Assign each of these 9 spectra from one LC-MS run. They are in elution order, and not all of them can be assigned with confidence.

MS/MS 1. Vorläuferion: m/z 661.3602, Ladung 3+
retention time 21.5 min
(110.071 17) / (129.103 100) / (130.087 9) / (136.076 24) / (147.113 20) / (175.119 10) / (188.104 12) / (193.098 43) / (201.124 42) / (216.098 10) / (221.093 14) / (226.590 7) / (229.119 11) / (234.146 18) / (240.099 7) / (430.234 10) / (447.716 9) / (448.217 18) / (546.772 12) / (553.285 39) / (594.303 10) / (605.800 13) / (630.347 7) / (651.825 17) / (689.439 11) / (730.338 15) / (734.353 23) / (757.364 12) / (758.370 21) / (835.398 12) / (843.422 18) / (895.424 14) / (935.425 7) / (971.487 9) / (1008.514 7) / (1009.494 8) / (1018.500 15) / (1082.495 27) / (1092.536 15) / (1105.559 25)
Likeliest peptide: KAVSTVYN[Deamidated]GEDKPGFLKK
How sure: less likely, 35%
Neutral mass: 1981.059 Da
Interpreted peaks:
y1	147.11
y6	689.44
y1-H2O	129.10
y1-NH3	130.09
imm Y	136.08

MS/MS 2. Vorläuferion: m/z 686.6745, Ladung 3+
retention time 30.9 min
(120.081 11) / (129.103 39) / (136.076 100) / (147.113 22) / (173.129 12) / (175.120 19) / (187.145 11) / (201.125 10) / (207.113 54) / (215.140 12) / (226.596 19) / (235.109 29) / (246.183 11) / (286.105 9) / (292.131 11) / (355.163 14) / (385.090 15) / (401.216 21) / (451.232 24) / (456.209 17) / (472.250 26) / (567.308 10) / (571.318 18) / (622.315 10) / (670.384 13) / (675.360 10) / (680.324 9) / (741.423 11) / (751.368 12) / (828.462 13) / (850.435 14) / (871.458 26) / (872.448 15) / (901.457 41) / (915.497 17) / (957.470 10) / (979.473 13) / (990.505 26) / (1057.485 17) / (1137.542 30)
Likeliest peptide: KTSAEYVYDVPEGWKER isolated at M+1
How sure: highly likely, 90%
Cleavages seen: 5 of 16; Neutral mass: 2057.002 Da (M+1 peak)
Interpreted peaks:
y1	175.12
y5	675.36
y7	901.46
y7++	451.23
b6	680.32
b9	1057.49
imm Y	136.08

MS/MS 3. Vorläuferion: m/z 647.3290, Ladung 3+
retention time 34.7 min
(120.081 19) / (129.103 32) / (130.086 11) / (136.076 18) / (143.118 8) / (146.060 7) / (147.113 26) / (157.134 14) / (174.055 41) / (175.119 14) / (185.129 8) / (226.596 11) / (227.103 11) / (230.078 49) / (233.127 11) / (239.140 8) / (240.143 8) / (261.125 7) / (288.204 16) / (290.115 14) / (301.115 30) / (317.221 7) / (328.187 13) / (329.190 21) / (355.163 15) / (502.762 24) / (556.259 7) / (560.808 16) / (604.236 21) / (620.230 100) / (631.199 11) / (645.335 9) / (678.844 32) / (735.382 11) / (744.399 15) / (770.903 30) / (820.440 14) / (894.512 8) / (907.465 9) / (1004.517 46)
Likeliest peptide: DNAVALPAGGRGDEEELVK
How sure: highly likely, 90%
Error: +0.3 ppm; Cleavages seen: 6 of 18; Neutral mass: 1938.965 Da
Interpreted peaks:
y1	147.11
y13++	678.84
y14++	735.38
y15++	770.90
y16++	820.44
b2	230.08
b3	301.12
y1-H2O	129.10
y1-NH3	130.09

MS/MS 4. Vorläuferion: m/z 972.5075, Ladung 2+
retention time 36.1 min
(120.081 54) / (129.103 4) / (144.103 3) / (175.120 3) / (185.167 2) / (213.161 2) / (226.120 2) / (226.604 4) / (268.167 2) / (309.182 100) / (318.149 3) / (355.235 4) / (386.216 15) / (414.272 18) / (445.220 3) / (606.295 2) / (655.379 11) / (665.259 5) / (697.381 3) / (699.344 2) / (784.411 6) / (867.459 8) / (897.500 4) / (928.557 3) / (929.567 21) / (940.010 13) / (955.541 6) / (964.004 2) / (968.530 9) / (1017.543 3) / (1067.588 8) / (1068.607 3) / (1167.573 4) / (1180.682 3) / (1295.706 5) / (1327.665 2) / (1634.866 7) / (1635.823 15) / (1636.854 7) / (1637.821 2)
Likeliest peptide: M[Oxidation]GLSDKDIVALSGGHTLGR isolated at M+1
How sure: highly likely, 90%
Cleavages seen: 9 of 18; Neutral mass: 1943.000 Da (M+1 peak)
Interpreted peaks:
y1	175.12
y7	697.38
y8	784.41
y9	897.50
y10	968.53
y11	1067.59
y12	1180.68
y13	1295.71
b3	318.15
precursor-CH4SO++	940.01

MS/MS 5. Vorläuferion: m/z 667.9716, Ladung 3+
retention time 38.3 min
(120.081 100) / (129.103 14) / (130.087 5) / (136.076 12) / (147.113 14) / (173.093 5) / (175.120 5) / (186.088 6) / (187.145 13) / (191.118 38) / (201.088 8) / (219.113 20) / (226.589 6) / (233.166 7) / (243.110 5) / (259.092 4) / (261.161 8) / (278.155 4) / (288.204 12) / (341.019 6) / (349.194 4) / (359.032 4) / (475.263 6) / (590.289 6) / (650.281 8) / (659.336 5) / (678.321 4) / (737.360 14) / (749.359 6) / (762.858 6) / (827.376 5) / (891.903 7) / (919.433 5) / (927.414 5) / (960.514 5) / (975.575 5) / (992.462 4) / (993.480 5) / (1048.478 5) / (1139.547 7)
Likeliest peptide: FAEEANAEFDKVGEDAMK isolated at M+1
How sure: almost certain, 99%
Cleavages seen: 11 of 17; Neutral mass: 2000.893 Da (M+1 peak)
Interpreted peaks:
y1	147.11
y2	278.16
y3	349.19
y6	650.28
y7	749.36
y9	992.46
y10	1139.55
y14++	762.86
y15++	827.38
y16++	891.90
y17++	927.41
b2	219.11
y1-H2O	129.10
y1-NH3	130.09
a2	191.12
internal AE-CO	173.09
internal AN	186.09
internal AE	201.09
internal EE	259.09
imm F	120.08

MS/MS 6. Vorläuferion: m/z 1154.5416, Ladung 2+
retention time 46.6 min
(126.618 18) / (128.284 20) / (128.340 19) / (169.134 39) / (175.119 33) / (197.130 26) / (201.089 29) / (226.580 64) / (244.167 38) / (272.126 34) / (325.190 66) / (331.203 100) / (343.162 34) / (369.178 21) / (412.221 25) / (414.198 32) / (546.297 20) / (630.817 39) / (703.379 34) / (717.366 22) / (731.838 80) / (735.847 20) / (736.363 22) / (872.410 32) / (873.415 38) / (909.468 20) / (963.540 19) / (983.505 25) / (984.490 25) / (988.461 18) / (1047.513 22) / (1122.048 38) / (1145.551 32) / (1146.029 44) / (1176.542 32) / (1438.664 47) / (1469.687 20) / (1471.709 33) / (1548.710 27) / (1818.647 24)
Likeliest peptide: AEAAAAGGGNVFDEGDTAAMAVSPK isolated at M+1
How sure: highly likely, 85%
Cleavages seen: 10 of 24; Neutral mass: 2307.069 Da (M+1 peak)
Interpreted peaks:
y2	244.17
y3	331.20
y7	703.38
y11	1047.51
y12	1176.54
y14	1438.66
b2	201.09
b3	272.13
b4	343.16
b5	414.20

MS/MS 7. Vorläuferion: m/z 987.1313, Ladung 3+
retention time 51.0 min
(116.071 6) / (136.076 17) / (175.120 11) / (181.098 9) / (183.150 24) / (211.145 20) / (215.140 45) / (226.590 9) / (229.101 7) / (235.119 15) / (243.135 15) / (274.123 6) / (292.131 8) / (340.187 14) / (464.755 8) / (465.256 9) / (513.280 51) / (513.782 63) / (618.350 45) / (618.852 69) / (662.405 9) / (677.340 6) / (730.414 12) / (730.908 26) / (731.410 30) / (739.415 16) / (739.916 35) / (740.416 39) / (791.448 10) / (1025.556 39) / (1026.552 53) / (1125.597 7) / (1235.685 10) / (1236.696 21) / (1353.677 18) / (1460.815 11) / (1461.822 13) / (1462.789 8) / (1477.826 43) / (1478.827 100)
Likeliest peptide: unidentified
Neutral mass: 2958.372 Da

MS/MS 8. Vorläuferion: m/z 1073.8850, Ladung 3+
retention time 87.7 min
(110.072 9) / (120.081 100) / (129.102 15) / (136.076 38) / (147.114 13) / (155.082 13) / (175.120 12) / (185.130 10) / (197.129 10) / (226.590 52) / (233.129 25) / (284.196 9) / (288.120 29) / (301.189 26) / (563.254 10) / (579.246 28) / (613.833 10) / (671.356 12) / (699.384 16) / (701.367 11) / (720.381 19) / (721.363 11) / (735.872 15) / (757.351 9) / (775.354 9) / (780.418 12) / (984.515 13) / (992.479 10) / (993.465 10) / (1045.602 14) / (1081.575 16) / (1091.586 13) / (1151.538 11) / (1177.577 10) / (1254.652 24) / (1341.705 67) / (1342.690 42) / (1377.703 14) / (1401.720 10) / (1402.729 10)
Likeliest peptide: LAVAINHLSGDYFSEFLPYSTIYLEVEK isolated at M+1
How sure: highly likely, 90%
Cleavages seen: 9 of 27; Neutral mass: 3218.633 Da (M+1 peak)
Interpreted peaks:
y1	147.11
y6	780.42
y9	1081.58
y11	1341.71
y11++	671.36
b2	185.13
b3	284.20
b11	1091.59
b12	1254.65
b13	1401.72
b13++	701.37
y1-H2O	129.10
y10-H2O++	613.83
b14-H2O++	735.87
imm H	110.07
imm F	120.08
imm Y	136.08
b13 isotope	1402.73

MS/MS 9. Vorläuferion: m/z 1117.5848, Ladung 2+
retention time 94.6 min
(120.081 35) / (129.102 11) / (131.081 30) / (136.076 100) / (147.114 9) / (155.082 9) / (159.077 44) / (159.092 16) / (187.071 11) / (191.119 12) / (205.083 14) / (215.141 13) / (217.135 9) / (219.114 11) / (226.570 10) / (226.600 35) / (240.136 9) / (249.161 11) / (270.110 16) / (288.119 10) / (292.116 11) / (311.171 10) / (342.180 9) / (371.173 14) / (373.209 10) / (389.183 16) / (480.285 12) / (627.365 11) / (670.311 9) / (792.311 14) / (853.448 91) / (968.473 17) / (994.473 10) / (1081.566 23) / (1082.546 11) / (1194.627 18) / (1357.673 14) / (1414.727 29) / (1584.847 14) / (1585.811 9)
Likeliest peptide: AFSTLEGIGYILDPEFSFVK isolated at M+1
How sure: highly likely, 90%
Cleavages seen: 10 of 19; Neutral mass: 2233.155 Da (M+1 peak)
Interpreted peaks:
y1	147.11
y4	480.29
y5	627.37
y7	853.45
y8	968.47
y9	1081.57
y10	1194.63
y12	1414.73
y14	1584.85
b2	219.11
y1-H2O	129.10
b4-H2O	389.18
a2	191.12
internal EG-CO	159.08
internal EG	187.07
internal TL	215.14
imm F	120.08
imm Y	136.08

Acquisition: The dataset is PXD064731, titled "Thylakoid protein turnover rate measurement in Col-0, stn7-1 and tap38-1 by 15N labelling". Taxonomy: Arabidopsis thaliana. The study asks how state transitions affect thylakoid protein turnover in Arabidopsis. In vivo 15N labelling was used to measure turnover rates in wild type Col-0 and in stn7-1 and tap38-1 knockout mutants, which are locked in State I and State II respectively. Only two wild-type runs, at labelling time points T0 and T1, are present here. Enzymatic digestion was performed using trypsin. The fragmentation method was HCD, and the measurements were made on Orbitrap Exploris 240.